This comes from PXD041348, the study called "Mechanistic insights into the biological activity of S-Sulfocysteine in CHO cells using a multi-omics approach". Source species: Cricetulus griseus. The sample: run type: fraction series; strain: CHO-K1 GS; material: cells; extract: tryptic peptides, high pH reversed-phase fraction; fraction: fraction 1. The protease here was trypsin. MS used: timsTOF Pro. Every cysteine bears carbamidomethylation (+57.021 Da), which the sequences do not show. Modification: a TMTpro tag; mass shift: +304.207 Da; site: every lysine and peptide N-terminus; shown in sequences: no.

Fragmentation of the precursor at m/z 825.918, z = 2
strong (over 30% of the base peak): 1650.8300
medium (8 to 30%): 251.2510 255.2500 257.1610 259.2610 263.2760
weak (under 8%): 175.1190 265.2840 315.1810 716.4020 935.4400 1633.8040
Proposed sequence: NSANEDNVTQVR
Estimated probability: 60%
Competing matches: n/a
Neutral mass: 1649.821 Da
Fragment annotation:
175.12  y1
716.40  y6
935.44  b6
257.16  y2-NH3
1650.83  p